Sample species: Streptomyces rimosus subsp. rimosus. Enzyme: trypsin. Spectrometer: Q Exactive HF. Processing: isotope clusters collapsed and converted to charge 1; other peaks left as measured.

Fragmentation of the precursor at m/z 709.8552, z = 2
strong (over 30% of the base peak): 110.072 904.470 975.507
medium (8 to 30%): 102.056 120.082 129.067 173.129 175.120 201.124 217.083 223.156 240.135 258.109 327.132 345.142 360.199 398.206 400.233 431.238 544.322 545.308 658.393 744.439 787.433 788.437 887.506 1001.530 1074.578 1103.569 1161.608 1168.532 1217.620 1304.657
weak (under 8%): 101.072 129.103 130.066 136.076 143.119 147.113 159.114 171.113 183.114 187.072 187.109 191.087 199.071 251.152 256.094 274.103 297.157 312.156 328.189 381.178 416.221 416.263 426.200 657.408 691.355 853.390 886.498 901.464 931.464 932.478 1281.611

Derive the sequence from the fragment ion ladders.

Taking the precursor at m/z 709.8552 with its charge of 2+, we get a neutral mass of 1417.696 Da.

y ions read from the C-terminal end; the starting point is water plus a proton (19.018):
y1 175.120: +156.102 = R
y3 360.199: +185.079 = a gap that could be A + N, or G + Q
y4 431.238: +71.039 = A
y5 544.322: +113.084 = L/I
y6 657.408: +113.086 = L/I
y7 744.439: +87.031 = S
y8 904.470: +160.031 = C(+57.02)
y9 975.507: +71.037 = A
y10 1074.578: +99.071 = V
y11 1161.608: +87.030 = S
Delta mass, final y ion to intact peptide (MH+): 257.10 = a gap that could be C(+57.02) + P, or E + Q

Reading the b ions from the N-terminus, with a proton (1.007) as the start:
b ion 129.067: +128.060 = a gap that could be Q, or A + G
b ion 258.109: +129.042 = E
b ion 345.142: +87.033 = S

These steps get as far as [128.060 Da]ESVAC[Carbamidomethyl]SLLA[185.079 Da]R, leaving the gaps open. Mass does not tell L from I, so L stands for either.

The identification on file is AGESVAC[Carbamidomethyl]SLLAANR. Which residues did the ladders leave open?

128.060 Da is AG, whose residues add up to 128.059.
185.079 Da is AN, whose residues add up to 185.080.
Its calculated mass is 1417.698 Da, and the precursor gives 1417.696.

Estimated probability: 0.99
Fragment ions: 175.120: y(1), 360.199: y(3), 431.238: y(4), 544.322: y(5), 657.408: y(6), 744.439: y(7), 904.470: y(8), 975.507: y(9), 1074.578: y(10), 1161.608: y(11), 129.067: b(2), 258.109: b(3), 345.142: b(4), 327.132: b(4)-18, 426.200: b(5)-18, 101.072: a(2), 143.119: internal VA-28, 159.114: internal SV-28, 171.113: internal VA, 173.129: internal SL-28, 183.114: internal SL-18, 187.072: internal GE, 187.109: internal SV, 199.071: internal ES-18, 201.124: internal SL, 217.083: internal ES, 256.094: internal GES-18, 274.103: internal GES, 102.056: Imm-E